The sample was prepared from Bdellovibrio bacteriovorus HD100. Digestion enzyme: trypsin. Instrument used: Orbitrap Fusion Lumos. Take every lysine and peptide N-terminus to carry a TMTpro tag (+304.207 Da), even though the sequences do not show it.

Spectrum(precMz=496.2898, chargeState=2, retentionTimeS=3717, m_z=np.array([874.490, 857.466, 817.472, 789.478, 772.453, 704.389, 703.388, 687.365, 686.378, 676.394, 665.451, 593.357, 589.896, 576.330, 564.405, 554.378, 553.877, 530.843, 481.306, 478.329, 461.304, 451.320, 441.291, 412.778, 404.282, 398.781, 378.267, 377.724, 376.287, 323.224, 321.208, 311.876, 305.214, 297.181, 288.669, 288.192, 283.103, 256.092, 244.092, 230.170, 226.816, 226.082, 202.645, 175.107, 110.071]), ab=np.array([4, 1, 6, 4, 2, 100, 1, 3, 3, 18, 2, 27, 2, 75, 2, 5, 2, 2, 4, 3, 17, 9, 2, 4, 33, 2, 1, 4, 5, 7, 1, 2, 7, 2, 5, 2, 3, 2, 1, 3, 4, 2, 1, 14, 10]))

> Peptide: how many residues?
7 amino acid residues.

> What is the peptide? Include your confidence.
VGDQLGV (0.99)

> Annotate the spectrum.
175.107 = y2 +GV; 288.192 = y3 +L; 404.282 = b1 +V; 461.304 = b2 +G; 576.330 = b3 +D; 704.389 = b4 +Q; 817.472 = b5 +L; 874.490 = b6 +G; 686.378 = b4-H2O; 687.365 = b4-NH3; 857.466 = b6-NH3; 376.287 = a1; 676.394 = a4; 789.478 = a5; 244.092 = internal DQ; 305.214 = intact tag

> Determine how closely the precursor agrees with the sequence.
Error -2.0 ppm vs. calculated m/z 496.2908.

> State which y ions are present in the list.
y2 and y3.

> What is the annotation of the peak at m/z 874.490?
The signal at m/z 874.490 is annotated b6: the first 6 residues (VGDQLG), charge 1+.